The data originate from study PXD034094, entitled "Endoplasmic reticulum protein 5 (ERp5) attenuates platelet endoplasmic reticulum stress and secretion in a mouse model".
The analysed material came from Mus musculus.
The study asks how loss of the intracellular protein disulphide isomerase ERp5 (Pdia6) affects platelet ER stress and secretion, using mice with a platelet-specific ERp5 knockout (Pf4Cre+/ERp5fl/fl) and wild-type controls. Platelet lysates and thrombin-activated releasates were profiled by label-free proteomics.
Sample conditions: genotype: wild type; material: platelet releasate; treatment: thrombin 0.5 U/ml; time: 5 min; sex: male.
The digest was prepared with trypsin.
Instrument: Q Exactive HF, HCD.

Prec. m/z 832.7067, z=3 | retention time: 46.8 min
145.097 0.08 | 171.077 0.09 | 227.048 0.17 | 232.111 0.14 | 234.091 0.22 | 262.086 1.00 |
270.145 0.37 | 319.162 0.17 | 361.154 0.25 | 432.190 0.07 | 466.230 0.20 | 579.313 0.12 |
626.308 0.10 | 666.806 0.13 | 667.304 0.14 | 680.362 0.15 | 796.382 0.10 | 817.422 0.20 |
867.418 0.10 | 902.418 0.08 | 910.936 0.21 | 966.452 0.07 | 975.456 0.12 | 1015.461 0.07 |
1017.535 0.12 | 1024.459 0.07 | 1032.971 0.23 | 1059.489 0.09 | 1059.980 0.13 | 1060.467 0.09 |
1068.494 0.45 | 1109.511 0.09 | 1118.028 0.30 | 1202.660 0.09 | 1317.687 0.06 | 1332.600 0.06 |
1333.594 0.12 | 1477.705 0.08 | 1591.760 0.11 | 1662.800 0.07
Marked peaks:
- y3, 319.162
- y4, 466.230
- y5, 579.313
- y6, 680.362
- y7, 817.422
- y9, 1017.535
- y10, 1202.660
- y11, 1317.687
- y12, 1477.705
- y13, 1591.760
- y13++, 796.382
- y14, 1662.800
- y15++, 867.418
- y16++, 910.936
- y17++, 975.456
- y18++, 1032.971
- y19++, 1068.494
- y20++, 1118.028
- b2, 262.086
- b3, 361.154
- b4, 432.190
- y16-NH3++, 902.418
- y17-H2O++, 966.452
- y18-NH3++, 1024.459
- y19-H2O++, 1059.489
- y19-NH3++, 1059.980
- y20-NH3++, 1109.511
- a2, 234.091
Rank 1: TC(cam)VADESAANC(cam)DK(cam)SLHTLFGDK (85%)
Elemental formula: C102H162N30O39S2; Monoisotopic mass: 2495.1057 Da; Mass error: -3.0 ppm; Explained intensity: 76%; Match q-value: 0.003; Neutral mass: 2495.098 Da; Residues whose order the peaks leave open: T1-C2, S14-L15, G20-K22